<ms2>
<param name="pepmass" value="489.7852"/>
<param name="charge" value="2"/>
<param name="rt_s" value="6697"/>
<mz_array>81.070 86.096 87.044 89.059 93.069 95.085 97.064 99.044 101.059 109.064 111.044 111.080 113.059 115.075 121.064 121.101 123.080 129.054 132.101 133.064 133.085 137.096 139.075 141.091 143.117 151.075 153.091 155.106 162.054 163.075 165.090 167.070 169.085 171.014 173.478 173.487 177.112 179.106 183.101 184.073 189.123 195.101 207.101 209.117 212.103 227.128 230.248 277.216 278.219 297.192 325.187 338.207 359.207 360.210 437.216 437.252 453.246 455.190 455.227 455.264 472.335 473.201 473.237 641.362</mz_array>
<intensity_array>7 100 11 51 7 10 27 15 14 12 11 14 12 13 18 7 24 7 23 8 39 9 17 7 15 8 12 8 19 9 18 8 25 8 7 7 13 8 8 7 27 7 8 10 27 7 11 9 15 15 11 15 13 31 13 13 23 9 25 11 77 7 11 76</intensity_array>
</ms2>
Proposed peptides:
  (-17.03)-QLLPGGLQGL 85%
Chemical formula: C45H75N11O13
Monoisotopic mass: 977.5546 Da
Taxon: Homo sapiens
Observed mass: 977.556 Da
Residues the ladder does not order: Q1-L3, P4-Q8
Ion assignments: 86.096 Imm-L/I | 132.101 y1 | 189.123 y2 | 212.103 internal PGG | 325.187 internal LPGG | 338.207 b3 | 453.246 internal PGGLQ | 641.362 y7

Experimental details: The sample was sourced from Homo sapiens. The sample: run type: fraction series; strain: SK-N-MC expressing HLA-A*02:01; material: cells; health: Ewing sarcoma; treatment: interferon gamma; dose: 100 IU/mL; time: 24 h; extract: HLA class I peptides (bb7.2 immunoprecipitation); fraction: 7. Which protease was used? None; the peptides were measured undigested. MS instrument: Orbitrap Fusion | fragmentation: HCD.